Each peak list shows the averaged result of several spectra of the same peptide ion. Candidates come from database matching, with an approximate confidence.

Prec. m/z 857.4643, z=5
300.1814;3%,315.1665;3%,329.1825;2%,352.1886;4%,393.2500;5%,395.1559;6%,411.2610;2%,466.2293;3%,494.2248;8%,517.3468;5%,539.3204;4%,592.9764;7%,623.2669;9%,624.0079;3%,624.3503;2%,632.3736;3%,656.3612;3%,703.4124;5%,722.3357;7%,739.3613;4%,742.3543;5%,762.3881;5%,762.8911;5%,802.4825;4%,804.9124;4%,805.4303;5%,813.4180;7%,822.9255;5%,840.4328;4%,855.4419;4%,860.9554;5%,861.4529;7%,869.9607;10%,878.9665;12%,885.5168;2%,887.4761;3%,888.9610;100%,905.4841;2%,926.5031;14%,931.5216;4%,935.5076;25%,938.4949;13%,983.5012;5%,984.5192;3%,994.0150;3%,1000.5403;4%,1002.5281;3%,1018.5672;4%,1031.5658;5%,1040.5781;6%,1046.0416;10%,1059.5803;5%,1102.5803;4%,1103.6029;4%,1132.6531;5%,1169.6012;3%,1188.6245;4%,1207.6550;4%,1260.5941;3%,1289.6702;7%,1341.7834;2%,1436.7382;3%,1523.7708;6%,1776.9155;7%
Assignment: QPGEVEVPVIGGHSGVTILPLLSQVPGVSFTEQEVADLTKR, confident
Intensity explained: 72%
Residues the ladder does not order: Q1-V7, P8-I18, P20-L21, G27-V28, L38-R41
Annotation:
300.1814;3% [none],315.1665;3% [internal SQV],329.1825;2% [internal LSQ],352.1886;4% [none],393.2500;5% [none],395.1559;6% [b4-NH3+],411.2610;2% [internal PLLS],466.2293;3% [none],494.2248;8% [b5-NH3+],517.3468;5% [y4+],539.3204;4% [internal PLLSQ],592.9764;7% [y16+++],623.2669;9% [b6-NH3+],624.0079;3% [none],624.3503;2% [none],632.3736;3% [y5+],656.3612;3% [none],703.4124;5% [y6+],722.3357;7% [b7-NH3+],739.3613;4% [b7+],742.3543;5% [none],762.3881;5% [y13++],762.8911;5% [b16-H2O++],802.4825;4% [y7+],804.9124;4% [none],805.4303;5% [y22+++],813.4180;7% [b17-H2O++],822.9255;5% [none],840.4328;4% [y15++],855.4419;4% [none],860.9554;5% [none],861.4529;7% [none],869.9607;10% [b18-H2O++],878.9665;12% [b18++],885.5168;2% [none],887.4761;3% [none],888.9610;100% [y16++],905.4841;2% [none],926.5031;14% [b19-H2O++],931.5216;4% [y8+],935.5076;25% [none],938.4949;13% [y17++],983.5012;5% [none],984.5192;3% [none],994.0150;3% [y18-NH3++],1000.5403;4% [none],1002.5281;3% [y18++],1018.5672;4% [none],1031.5658;5% [none],1040.5781;6% [b21++],1046.0416;10% [y19++],1059.5803;5% [y9+],1102.5803;4% [y20++],1103.6029;4% [none],1132.6531;5% [none],1169.6012;3% [none],1188.6245;4% [y10+],1207.6550;4% [y22++],1260.5941;3% [none],1289.6702;7% [y11+],1341.7834;2% [none],1436.7382;3% [y12+],1523.7708;6% [y13+],1776.9155;7% [y16+]

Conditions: The biological source of the sample is Escherichia coli. Fragmented by HCD.